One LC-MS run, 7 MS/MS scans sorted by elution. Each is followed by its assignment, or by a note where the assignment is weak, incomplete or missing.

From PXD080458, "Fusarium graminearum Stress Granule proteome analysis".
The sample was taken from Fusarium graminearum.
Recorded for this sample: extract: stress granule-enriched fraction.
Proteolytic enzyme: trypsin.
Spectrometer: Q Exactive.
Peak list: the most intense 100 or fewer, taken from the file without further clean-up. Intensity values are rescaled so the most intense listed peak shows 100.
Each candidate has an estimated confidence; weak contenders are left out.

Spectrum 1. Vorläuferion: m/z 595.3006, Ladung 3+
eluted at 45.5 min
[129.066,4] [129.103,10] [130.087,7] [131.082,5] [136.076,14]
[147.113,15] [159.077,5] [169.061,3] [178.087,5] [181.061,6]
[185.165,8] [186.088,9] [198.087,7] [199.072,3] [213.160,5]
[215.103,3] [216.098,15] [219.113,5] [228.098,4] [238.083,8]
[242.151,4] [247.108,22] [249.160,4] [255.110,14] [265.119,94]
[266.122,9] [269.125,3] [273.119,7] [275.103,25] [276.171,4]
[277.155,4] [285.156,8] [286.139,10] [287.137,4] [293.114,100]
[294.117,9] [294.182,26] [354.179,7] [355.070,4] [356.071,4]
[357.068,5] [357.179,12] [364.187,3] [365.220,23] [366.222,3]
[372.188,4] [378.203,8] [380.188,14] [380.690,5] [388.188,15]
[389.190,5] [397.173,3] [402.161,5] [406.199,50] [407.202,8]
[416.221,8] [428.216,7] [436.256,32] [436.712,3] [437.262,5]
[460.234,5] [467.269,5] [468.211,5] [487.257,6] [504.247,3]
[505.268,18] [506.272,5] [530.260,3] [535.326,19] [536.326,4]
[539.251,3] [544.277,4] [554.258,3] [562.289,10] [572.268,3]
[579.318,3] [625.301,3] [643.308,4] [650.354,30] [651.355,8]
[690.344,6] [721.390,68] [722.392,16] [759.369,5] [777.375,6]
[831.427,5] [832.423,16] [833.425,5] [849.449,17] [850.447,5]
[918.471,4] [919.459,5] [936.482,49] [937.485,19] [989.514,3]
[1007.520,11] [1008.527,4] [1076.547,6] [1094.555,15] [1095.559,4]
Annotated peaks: 147.113: y1 +K, 294.182: y2 +F, 365.220: y3 +A, 436.256: y4 +A, 535.326: y5 +V, 650.354: y6 +D, 721.390: y7 +A, 849.449: y8 +Q, 936.482: y9 +S, 1007.520: y10 +A, 1094.555: y11 +S, 293.114: b2 +(+42.01)-SY, 406.199: b3 +I, 505.268: b4 +V, 562.289: b5 +G, 690.344: b6 +Q, 777.375: b7 +S, 129.103: y1-H2O, 130.087: y1-NH3, 276.171: y2-H2O, 277.155: y2-NH3, 832.423: y8-NH3, 416.221: y8-H2O^2, 918.471: y9-H2O, 919.459: y9-NH3, 460.234: y9-NH3^2, 989.514: y10-H2O, 1076.547: y11-H2O, 275.103: b2-H2O, 388.188: b3-H2O, 487.257: b4-H2O, 544.277: b5-H2O, 759.369: b7-H2O, 265.119: a2, 378.203: a3, 131.082: int. SA-CO, 159.077: int. SA, 185.165: int. IV-CO, 186.088: int. GQ, 198.087: int. QS-H2O, 213.160: int. IV, 215.103: int. DV, 216.098: int. QS, 219.113: int. AF, 242.151: int. VAA, 255.110: int. GQS-H2O, 269.125: int. QSA-H2O, 273.119: int. GQS, 285.156: int. VGQ, 286.139: int. ADV, 287.137: int. QSA, 357.179: int. ADVA, 372.188: int. VGQS, 402.161: int. SQAD, 136.076: imm Y, 266.122: a2 M+1, 294.117: b2 M+1, 366.222: y3 M+1, 389.190: b3-H2O M+1, 407.202: b3 M+1, 437.262: y4 M+1, 506.272: b4 M+1, 536.326: y5 M+1, 651.355: y6 M+1, 722.392: y7 M+1, 833.425: y8-NH3 M+1, 850.447: y8 M+1, 937.485: y9 M+1, 1008.527: y10 M+1, 1095.559: y11 M+1
Assignment: (+42.01)-SYIVGQSASQADVAAFK (very likely)
PTMs: acetylation on the N-terminus; Calculated monoisotopic mass: 1782.8788 Da; Share of listed intensity explained: 86%; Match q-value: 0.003; Source protein: Elongation factor 1-beta (FUG_LOCUS257877, A0A2H3FTD3); Location: 23-39; Neutral mass: 1782.880 Da

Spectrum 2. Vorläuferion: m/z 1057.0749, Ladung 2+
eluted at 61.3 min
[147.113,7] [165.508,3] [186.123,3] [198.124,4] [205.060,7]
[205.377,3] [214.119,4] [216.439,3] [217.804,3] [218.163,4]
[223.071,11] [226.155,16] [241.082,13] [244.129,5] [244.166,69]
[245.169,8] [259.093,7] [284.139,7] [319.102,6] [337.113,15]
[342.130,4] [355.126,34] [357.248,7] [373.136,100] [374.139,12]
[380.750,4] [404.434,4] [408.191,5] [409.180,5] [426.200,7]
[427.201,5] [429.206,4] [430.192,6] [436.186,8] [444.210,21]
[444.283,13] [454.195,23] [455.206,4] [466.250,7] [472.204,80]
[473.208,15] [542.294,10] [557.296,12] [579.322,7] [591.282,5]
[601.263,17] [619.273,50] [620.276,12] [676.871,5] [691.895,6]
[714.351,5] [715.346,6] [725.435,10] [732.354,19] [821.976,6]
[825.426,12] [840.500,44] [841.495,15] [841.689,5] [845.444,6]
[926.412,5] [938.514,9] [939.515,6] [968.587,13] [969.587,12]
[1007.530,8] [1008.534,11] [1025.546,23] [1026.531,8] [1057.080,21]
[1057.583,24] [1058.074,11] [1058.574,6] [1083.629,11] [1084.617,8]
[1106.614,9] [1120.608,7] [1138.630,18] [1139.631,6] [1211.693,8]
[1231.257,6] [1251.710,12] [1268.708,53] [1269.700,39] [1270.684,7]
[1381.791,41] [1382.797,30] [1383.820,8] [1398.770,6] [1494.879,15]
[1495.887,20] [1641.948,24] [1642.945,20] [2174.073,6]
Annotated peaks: 147.113: y1 +K, 244.166: y2 +P, 357.248: y3 +L, 444.283: y4 +S, 840.500: y7 +PWI, 968.587: y8 +K, 1083.629: y9 +D, 1211.693: y10 +Q, 1268.708: y11 +G, 1381.791: y12 +I, 1494.879: y13 +I, 1641.948: y14 +F, 259.093: b2 +(+42.01)-ES, 373.136: b3 +N, 472.204: b4 +V, 619.273: b5 +F, 732.354: b6 +I, 845.444: b7 +I, 226.155: y2-H2O, 725.435: y6-H2O, 241.082: b2-H2O, 355.126: b3-H2O, 454.195: b4-H2O, 601.263: b5-H2O, 714.351: b6-H2O, 444.210: a4, 591.282: a5, 186.123: int. NV-CO, 214.119: int. NV, 244.129: int. DK, 284.139: int. PW, 245.169: y2 M+1, 374.139: b3 M+1, 473.208: b4 M+1, 620.276: b5 M+1, 969.587: y8 M+1, 1382.797: y12 M+1, 1495.887: y13 M+1, 1642.945: y14 M+1
Assignment: (+42.01)-ESNVFIIGQDKPWISLPK (very likely)
PTMs: acetylation on the N-terminus; Calculated monoisotopic mass: 2112.1255 Da; Share of listed intensity explained: 65%; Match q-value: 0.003; Source protein: 40S ribosomal protein S4 (FUG_LOCUS55317, A0A4E9D9E9); Location: 862-879; Neutral mass: 2112.135 Da

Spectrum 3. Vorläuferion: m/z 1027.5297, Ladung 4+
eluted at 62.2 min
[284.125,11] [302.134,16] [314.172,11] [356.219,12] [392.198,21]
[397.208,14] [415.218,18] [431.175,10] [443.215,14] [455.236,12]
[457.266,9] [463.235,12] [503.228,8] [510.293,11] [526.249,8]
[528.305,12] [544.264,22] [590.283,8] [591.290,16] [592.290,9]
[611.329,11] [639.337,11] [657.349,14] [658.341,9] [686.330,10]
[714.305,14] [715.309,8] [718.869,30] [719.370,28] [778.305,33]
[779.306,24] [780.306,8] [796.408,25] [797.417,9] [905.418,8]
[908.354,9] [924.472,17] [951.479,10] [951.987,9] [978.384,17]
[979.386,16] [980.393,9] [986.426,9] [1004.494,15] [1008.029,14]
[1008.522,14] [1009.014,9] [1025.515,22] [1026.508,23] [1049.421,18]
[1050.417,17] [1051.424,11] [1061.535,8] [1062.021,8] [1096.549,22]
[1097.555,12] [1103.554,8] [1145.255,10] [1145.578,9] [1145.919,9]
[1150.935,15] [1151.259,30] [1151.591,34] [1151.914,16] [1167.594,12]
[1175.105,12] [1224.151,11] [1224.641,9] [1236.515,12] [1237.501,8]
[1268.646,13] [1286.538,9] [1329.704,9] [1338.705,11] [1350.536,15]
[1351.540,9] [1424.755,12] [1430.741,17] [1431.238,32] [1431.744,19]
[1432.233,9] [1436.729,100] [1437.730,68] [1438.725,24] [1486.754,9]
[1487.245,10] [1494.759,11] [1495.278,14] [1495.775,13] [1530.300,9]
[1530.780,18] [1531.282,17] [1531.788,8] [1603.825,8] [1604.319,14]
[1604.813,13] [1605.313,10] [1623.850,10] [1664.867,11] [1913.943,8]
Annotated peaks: 455.236: y3 +HE(+14.02)R, 611.329: y5 +GV, 796.408: y7 +GQ, 924.472: y8 +Q, 1025.515: y9 +T, 1096.549: y10 +A, 1167.594: y11 +A, 1268.646: y12 +T, 1436.729: y14 +PA, 718.869: y14^2, 1913.943: y19, 1061.535: y21^2 +AH, 1224.151: y24^2 +VLI, 1430.741: y28^2, 1494.759: y29^2 +Q, 1530.300: y30^2 +A, 1603.825: y31^2 +F, 1150.935: y33^3 +PF, 356.219: b3 +IIE, 457.266: b4 +T, 528.305: b5 +A, 657.349: b6 +E, 1329.704: y26-NH3^2, 510.293: b5-H2O, 639.337: b6-H2O, 284.125: int. ETA-H2O, 302.134: int. ETA, 392.198: int. PFF, 415.218: int. IETA, 431.175: int. ETAE, 463.235: int. PFFA, 591.290: int. PFFAQ, 592.290: int. PFFAQ M+1, 719.370: y14^2 M+1, 797.417: y7 M+1, 1097.555: y10 M+1, 1431.238: y28^2 M+1, 1431.744: y28^2 M+2, 1437.730: y14 M+1, 1438.725: y14 M+2, 1604.319: y31^2 M+1, 1604.813: y31^2 M+2, 1605.313: y31^2 M+3
Assignment: IIETAEPFFAQGQEVVLIAHSYGGIPATAATQGQGVHE(+14.02)R (very likely)
PTMs: methylation on E38; Calculated monoisotopic mass: 4106.0861 Da; Share of listed intensity explained: 51%; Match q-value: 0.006; Source protein: Uncharacterized protein (MDCFG202_LOCUS51025, A0A8H3JUD4); Location: 58-96; Neutral mass: 4106.090 Da

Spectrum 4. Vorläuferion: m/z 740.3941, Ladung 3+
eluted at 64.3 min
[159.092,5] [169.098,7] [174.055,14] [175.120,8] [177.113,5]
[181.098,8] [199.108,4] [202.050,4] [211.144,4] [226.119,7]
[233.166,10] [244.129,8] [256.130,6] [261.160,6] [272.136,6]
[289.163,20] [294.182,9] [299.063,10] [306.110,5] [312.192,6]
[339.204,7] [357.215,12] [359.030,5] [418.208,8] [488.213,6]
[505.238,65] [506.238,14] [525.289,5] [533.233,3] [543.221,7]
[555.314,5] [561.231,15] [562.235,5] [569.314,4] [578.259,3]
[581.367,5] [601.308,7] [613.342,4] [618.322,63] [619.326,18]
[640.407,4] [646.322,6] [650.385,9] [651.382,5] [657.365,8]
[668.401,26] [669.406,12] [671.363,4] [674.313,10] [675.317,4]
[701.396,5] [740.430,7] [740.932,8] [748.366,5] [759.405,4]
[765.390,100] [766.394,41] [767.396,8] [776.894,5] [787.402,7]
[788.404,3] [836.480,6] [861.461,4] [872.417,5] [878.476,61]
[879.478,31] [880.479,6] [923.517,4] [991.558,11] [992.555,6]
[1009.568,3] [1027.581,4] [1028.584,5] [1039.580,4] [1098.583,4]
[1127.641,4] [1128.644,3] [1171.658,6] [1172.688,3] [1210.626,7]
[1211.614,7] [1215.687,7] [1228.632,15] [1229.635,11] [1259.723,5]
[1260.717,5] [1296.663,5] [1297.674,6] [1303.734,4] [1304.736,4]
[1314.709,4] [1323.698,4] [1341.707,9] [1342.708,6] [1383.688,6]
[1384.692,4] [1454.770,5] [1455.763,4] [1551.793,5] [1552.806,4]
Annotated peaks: 175.120: y1 +R, 289.163: y2 +N, 418.208: y3 +E, 505.238: y4 +S, 618.322: y5 +I, 765.390: y6 +F, 878.476: y7 +L, 991.558: y8 +I, 1296.663: y10 +SW(+31.99), 1383.688: y11 +S, 1551.793: y13 +PA, 244.129: b2 +DK, 357.215: b3 +L, 555.314: b5 +PT, 668.401: b6 +L, 836.480: b8 +PA, 923.517: b9 +S, 1228.632: b11 +SW(+31.99), 1341.707: b12 +I, 671.363: b12^2, 1454.770: b13 +L, 272.136: y2-NH3, 488.213: y4-NH3, 748.366: y6-NH3, 861.461: y7-NH3, 226.119: b2-H2O, 339.204: b3-H2O, 650.385: b6-H2O, 1210.626: b11-H2O, 1211.614: b11-NH3, 1323.698: b12-H2O, 640.407: a6, 169.098: int. PA, 181.098: int. PT-H2O, 199.108: int. PT, 211.144: int. LP, 233.166: int. LF-CO, 256.130: int. PAS, 261.160: int. LF, 294.182: int. LPT-H2O, 306.110: int. SW(+31.99), 312.192: int. LPT, 561.231: int. PASSW(+31.99), 674.313: int. PASSW(+31.99)I, 159.092: imm W, 506.238: y4 M+1, 562.235: int. PASSW(+31.99) M+1, 619.326: y5 M+1, 669.406: b6 M+1, 675.317: int. PASSW(+31.99)I M+1, 766.394: y6 M+1, 767.396: y6 M+2, 879.478: y7 M+1, 880.479: y7 M+2, 992.555: y8 M+1, 1229.635: b11 M+1, 1297.674: y10 M+1, 1342.708: b12 M+1, 1384.692: y11 M+1, 1455.763: b13 M+1, 1552.806: y13 M+1
Assignment: DKLPTLPASSW(+31.99)ILFISENR (very likely)
PTMs: dioxidation on W11; Calculated monoisotopic mass: 2218.1634 Da; Share of listed intensity explained: 79%; Source protein: HMG box domain-containing protein (FUG_LOCUS257677, A0A4E9DUW8); Location: 199-217; Neutral mass: 2218.160 Da

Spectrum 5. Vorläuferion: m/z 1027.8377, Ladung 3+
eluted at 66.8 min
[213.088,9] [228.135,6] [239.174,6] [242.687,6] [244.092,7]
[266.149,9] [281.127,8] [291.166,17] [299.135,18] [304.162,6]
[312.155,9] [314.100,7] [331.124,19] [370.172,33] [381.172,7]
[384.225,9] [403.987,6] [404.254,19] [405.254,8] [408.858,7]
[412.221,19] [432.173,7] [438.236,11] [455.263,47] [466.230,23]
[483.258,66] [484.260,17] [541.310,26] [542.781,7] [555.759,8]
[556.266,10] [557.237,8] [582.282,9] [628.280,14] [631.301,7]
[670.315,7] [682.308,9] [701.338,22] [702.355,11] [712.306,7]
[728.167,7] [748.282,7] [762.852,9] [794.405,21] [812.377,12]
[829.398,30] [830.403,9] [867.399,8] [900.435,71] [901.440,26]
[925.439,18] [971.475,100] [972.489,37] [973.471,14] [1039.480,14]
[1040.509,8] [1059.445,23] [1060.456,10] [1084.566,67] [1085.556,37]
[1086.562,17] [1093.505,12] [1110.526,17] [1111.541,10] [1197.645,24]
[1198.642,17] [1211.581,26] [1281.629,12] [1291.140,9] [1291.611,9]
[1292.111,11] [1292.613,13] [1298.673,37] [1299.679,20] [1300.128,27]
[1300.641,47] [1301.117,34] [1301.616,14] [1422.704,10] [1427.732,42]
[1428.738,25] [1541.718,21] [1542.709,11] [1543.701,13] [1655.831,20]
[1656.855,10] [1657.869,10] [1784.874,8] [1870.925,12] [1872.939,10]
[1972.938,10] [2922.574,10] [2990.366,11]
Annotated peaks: 291.166: y3 +GSK, 404.254: y4 +L, 541.310: y5 +H, 701.338: y6 +C(+57.02), 829.398: y7 +Q, 900.435: y8 +A, 971.475: y9 +A, 1084.566: y10 +L, 542.781: y10^2, 1197.645: y11 +L, 1298.673: y12 +T, 1427.732: y13 +E, 1655.831: y15 +DI, 1870.925: y17 +SQ, 1300.128: y24^2, 370.172: b4, 483.258: b5 +L, 794.405: b8 +PS(+27.99)V, 925.439: b9 +M, 1039.480: b10 +N, 1110.526: b11 +A, 1211.581: b12 +T, 1541.718: b15 +SQD, 812.377: y7-NH3, 1291.140: y24-H2O^2, 1291.611: y24-NH3^2, 466.230: b5-NH3, 1093.505: b11-NH3, 228.135: a3, 455.263: a5, 213.088: int. PS(+27.99), 244.092: int. QD, 281.127: int. PSN-H2O, 299.135: int. PSN, 312.155: int. PS(+27.99)V, 331.124: int. SQD, 384.225: int. LAAQ, 412.221: int. PSNL, 432.173: int. TSQD, 557.237: int. PS(+27.99)VMN, 628.280: int. PS(+27.99)VMNA, 405.254: y4 M+1, 484.260: b5 M+1, 830.403: y7 M+1, 901.440: y8 M+1, 1198.642: y11 M+1, 1292.111: y24-NH3^2 M+1, 1292.613: y24-NH3^2 M+2, 1299.679: y12 M+1, 1300.641: y24^2 M+1, 1428.738: y13 M+1, 1542.709: b15 M+1, 1543.701: b15 M+2
Assignment: APSNLPS(+27.99)VMNATSQDIETLLAAQC(+57.02)HLGSK (very likely)
PTMs: formylation on S7 and carbamidomethylation on C24; Calculated monoisotopic mass: 3080.4907 Da; Share of listed intensity explained: 72%; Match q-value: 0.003; Source protein: Small ribosomal subunit protein uS2 (RPS0, A0A2H3HG08); Location: 2-30; Neutral mass: 3080.491 Da

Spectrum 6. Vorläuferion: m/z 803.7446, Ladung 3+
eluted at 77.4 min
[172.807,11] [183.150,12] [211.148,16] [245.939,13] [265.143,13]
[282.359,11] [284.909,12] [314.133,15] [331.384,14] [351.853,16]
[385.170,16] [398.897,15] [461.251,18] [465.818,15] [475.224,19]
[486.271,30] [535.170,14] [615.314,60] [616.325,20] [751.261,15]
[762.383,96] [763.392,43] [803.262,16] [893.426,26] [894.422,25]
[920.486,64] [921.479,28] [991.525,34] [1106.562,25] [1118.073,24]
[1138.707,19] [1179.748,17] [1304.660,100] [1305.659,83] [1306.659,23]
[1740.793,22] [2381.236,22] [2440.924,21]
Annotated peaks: 920.486: y8, 991.525: y9 +A, 1106.562: y10 +D, 1304.660: y12 +PT, 211.148: b2 +(+26.02)-LA, 486.271: b4 +FQ, 615.314: b5 +E, 762.383: b6 +F, 893.426: b7 +M, 183.150: a2, 314.133: int. PTD, 385.170: int. PTDA, 763.392: b6 M+1, 894.422: b7 M+1, 1305.659: y12 M+1, 1306.659: y12 M+2
Assignment: (+26.02)-LAFQEFMIVPTDAPTFSEALR (toss-up)
Neutral mass: 2408.212 Da

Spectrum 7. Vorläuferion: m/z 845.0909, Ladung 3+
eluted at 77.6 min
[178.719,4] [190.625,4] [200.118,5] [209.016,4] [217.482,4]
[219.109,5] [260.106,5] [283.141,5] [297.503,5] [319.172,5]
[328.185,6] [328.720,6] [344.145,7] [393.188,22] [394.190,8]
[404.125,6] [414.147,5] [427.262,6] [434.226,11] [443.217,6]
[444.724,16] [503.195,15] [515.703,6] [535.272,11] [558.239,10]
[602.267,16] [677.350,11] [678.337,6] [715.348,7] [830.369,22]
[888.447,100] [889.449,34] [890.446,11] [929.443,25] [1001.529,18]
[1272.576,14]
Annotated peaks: 434.226: y4, 535.272: y5 +T, 677.350: y7 +AA, 888.447: y9 +PN, 444.724: y9^2, 1001.529: y10 +I, 260.106: b2 +VC(+57.02), 503.195: b4 +QD, 602.267: b5 +V, 715.348: b6 +L, 830.369: b7 +D, 929.443: b8 +V, 1272.576: b11 +LDD, 283.141: int. PNA, 328.185: int. DVL, 344.145: int. LDD, 404.125: int. C(+57.02)QD, 443.217: int. DVLD, 889.449: y9 M+1, 890.446: y9 M+2
Assignment: VC(+57.02)QDVLDVLDDFLIPNAATGE(+14.02)SK (very likely)
PTMs: carbamidomethylation on C2 and methylation on E21; Calculated monoisotopic mass: 2532.2418 Da; Share of listed intensity explained: 76%; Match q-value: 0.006; Source protein: 14-3-3 domain-containing protein (FUG_LOCUS257635, A0A4E9ECY4); Location: 115-137; Neutral mass: 2532.251 Da